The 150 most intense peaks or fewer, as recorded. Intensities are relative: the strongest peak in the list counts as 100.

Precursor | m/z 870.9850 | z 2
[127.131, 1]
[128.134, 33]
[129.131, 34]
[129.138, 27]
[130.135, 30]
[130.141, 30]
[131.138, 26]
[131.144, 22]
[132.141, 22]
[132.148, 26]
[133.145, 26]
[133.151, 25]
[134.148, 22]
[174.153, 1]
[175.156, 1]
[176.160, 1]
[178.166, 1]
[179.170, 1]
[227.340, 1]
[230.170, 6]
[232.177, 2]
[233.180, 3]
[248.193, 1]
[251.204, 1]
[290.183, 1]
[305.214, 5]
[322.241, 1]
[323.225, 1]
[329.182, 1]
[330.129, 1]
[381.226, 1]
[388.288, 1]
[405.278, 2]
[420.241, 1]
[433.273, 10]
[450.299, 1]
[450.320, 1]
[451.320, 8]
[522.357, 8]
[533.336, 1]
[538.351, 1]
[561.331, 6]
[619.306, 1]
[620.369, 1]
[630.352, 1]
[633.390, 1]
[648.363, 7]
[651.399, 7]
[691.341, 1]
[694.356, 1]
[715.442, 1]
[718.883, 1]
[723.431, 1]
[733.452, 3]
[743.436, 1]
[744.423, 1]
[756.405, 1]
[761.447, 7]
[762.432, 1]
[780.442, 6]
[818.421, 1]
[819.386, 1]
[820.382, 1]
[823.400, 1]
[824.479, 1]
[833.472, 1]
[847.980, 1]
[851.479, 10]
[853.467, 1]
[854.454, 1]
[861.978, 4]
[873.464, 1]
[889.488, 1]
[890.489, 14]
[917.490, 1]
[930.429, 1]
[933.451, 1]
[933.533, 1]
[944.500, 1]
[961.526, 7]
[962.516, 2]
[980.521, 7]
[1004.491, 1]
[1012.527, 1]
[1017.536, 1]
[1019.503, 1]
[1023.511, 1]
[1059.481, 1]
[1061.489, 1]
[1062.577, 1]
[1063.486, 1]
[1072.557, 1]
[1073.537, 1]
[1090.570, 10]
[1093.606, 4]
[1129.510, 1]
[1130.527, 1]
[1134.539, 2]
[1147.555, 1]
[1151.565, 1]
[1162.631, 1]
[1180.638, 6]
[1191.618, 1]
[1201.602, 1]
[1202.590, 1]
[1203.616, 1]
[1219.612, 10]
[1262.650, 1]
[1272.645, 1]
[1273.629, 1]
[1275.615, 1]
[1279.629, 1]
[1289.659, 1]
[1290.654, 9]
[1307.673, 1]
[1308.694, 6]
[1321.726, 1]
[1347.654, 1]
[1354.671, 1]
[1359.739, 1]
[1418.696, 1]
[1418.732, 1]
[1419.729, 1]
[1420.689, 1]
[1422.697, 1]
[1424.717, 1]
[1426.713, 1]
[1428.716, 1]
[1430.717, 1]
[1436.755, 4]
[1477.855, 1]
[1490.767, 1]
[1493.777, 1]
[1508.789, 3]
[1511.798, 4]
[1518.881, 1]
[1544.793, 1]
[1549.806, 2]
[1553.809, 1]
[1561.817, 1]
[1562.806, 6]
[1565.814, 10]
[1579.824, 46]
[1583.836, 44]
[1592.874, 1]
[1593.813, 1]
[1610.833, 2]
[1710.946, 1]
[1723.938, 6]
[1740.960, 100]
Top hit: [TMTpro]-QQSLEAEEAK[TMTpro] (prob. 99%)
Precursor error: +0.2 ppm
Intensity explained: 77%
Cleavages seen: 9 of 9
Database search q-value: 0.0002
Protein: Drebrin (Dbn1, Q07266)
Location: 239-248
Taxon: Rattus norvegicus
Observed mass: 1739.955 Da
Ion assignments:
127.131 → reporter
128.134 → reporter
129.131 → reporter
129.138 → reporter
130.135 → reporter
130.141 → reporter
131.138 → reporter
131.144 → reporter
132.141 → reporter
132.148 → reporter
133.145 → reporter
133.151 → reporter
134.148 → reporter
305.214 → cleaved tag
329.182 → internal QSL
330.129 → internal EAE
405.278 → a(1)
433.273 → b(1)
451.320 → y(1)
522.357 → y(2)
533.336 → a(2)
561.331 → b(2)
620.369 → a(3)
630.352 → b(3)-H2O
633.390 → y(3)-H2O
648.363 → b(3)
651.399 → y(3)
733.452 → a(4)
743.436 → b(4)-H2O
744.423 → b(4)-NH3
761.447 → b(4)
762.432 → y(4)-H2O
780.442 → y(4)
833.472 → y(5)-H2O
851.479 → y(5)
861.978 → precursor-H2O^2
873.464 → b(5)-NH3
890.489 → b(5)
933.533 → a(6)
944.500 → b(6)-NH3
961.526 → b(6)
962.516 → y(6)-H2O
980.521 → y(6)
1062.577 → a(7)
1072.557 → b(7)-H2O
1073.537 → b(7)-NH3
1090.570 → b(7)
1093.606 → y(7)
1162.631 → y(8)-H2O
1180.638 → y(8)
1191.618 → a(8)
1201.602 → b(8)-H2O
1202.590 → b(8)-NH3
1219.612 → b(8)
1262.650 → a(9)
1272.645 → b(9)-H2O
1273.629 → b(9)-NH3
1290.654 → b(9)
1308.694 → y(9)
1740.960 → precursor

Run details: The sample under study is from Rattus norvegicus. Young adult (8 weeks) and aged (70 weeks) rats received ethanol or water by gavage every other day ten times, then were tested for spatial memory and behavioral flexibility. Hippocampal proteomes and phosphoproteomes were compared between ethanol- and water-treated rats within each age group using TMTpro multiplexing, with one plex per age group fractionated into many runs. Recorded for this sample: material: hippocampus; time: aged (70 weeks old at start); tmt mix: ethanol gavage and water gavage rats; fraction: 14. The protein sample was treated with trypsin for digestion. The instrument was Q Exactive HF.